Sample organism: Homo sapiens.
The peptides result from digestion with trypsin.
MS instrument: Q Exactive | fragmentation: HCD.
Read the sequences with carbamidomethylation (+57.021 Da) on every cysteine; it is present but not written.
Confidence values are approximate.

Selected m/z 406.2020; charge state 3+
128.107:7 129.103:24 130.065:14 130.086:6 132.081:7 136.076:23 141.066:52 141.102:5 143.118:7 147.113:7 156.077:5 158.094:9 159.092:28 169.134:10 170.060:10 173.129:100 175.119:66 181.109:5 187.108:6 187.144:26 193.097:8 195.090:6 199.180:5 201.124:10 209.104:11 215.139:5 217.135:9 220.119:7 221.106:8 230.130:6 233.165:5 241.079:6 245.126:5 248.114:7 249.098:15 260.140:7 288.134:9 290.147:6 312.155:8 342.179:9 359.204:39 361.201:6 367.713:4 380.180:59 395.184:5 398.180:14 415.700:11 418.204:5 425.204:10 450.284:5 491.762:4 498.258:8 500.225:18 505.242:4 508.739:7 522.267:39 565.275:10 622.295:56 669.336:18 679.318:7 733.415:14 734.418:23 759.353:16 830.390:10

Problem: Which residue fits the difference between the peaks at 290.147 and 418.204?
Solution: The peaks are 128.057 apart, matching glutamine (Q) with residue mass 128.059.

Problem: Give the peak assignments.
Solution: 175.119 is y1 | 290.147 is y2 | 418.204 is y3 | 565.275 is y4 | 622.295 is y5 | 759.353 is y6 | 380.180 is y6^2+ | 830.390 is y7 | 415.700 is y7^2+ | 508.739 is y8^2+ | 201.124 is b2 | 158.094 is y1-NH3 | 500.225 is y8-NH3^2+ | 173.129 is a2 | 359.204 is a3 | 181.109 is AH-CO internal | 209.104 is AH internal | 395.184 is WAH internal | 159.092 is imm W

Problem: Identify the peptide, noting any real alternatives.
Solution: SLWAHGFQDR
ID confidence: 0.99

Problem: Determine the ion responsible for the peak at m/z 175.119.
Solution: Ion: y1. m/z: 175.119. Corresponds to the last residue (R), charge 1+.

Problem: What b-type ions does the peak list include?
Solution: b2.

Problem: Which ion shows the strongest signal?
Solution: Ion: a2. m/z: 173.129. Corresponds to the first 2 residues (SL), charge 1+, minus CO.

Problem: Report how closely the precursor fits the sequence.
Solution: Theoretical m/z = 406.2001, thus error = +4.6 ppm.